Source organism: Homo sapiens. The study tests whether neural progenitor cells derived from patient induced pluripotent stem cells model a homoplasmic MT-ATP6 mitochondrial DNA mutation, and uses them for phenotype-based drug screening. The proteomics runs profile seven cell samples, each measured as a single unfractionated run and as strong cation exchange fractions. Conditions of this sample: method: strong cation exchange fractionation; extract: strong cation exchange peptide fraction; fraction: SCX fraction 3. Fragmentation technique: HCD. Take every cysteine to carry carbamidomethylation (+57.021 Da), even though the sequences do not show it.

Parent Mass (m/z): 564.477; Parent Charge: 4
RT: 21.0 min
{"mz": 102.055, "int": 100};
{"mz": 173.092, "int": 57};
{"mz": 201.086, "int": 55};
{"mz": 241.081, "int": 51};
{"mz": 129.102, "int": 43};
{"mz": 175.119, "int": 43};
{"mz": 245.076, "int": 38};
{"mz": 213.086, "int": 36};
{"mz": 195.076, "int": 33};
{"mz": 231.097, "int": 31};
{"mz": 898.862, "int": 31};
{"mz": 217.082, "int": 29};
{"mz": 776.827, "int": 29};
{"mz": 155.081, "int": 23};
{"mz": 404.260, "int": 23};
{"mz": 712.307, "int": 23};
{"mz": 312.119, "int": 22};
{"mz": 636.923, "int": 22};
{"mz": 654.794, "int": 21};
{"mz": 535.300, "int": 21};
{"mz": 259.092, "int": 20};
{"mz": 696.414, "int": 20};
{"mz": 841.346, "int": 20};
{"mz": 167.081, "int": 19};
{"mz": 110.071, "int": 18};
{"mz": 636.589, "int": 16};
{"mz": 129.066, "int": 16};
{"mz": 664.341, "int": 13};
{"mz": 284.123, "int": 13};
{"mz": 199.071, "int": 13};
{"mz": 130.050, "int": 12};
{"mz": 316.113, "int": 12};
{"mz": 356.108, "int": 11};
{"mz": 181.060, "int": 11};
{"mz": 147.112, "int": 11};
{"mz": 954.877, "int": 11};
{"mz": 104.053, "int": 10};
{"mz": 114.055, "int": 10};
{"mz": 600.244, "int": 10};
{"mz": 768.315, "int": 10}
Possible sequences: {"EEAEDEEDDRDEEEMTKR": "99%"}
Formula: C86H135N25O44S
Share of listed intensity explained: 67%
Species: Homo sapiens
Measured neutral mass: 2253.879 Da
Order not fixed by the main ion series: A3-E4, D9-E13, T16-K17
Identified fragments:
{"mz": 102.055, "int": 100} [a1];
{"mz": 173.092, "int": 57} [int EA-CO];
{"mz": 201.086, "int": 55} [int EA];
{"mz": 241.081, "int": 51} [b2-H2O];
{"mz": 129.102, "int": 43} [none];
{"mz": 175.119, "int": 43} [y1];
{"mz": 245.076, "int": 38} [int ED];
{"mz": 213.086, "int": 36} [none];
{"mz": 195.076, "int": 33} [none];
{"mz": 231.097, "int": 31} [a2];
{"mz": 898.862, "int": 31} [y14++];
{"mz": 217.082, "int": 29} [int ED-CO];
{"mz": 776.827, "int": 29} [y12++];
{"mz": 155.081, "int": 23} [none];
{"mz": 404.260, "int": 23} [y3];
{"mz": 712.307, "int": 23} [y11++];
{"mz": 312.119, "int": 22} [b3-H2O];
{"mz": 636.923, "int": 22} [none];
{"mz": 654.794, "int": 21} [y10++];
{"mz": 535.300, "int": 21} [y4];
{"mz": 259.092, "int": 20} [b2];
{"mz": 696.414, "int": 20} [none];
{"mz": 841.346, "int": 20} [y13++];
{"mz": 167.081, "int": 19} [none];
{"mz": 110.071, "int": 18} [none];
{"mz": 636.589, "int": 16} [none];
{"mz": 129.066, "int": 16} [none];
{"mz": 664.341, "int": 13} [y5];
{"mz": 284.123, "int": 13} [none];
{"mz": 199.071, "int": 13} [none];
{"mz": 130.050, "int": 12} [none];
{"mz": 316.113, "int": 12} [int AED];
{"mz": 356.108, "int": 11} [none];
{"mz": 181.060, "int": 11} [none];
{"mz": 147.112, "int": 11} [none];
{"mz": 954.877, "int": 11} [y15-NH3++];
{"mz": 104.053, "int": 10} [immonium M];
{"mz": 114.055, "int": 10} [none];
{"mz": 600.244, "int": 10} [none];
{"mz": 768.315, "int": 10} [y12-NH3++]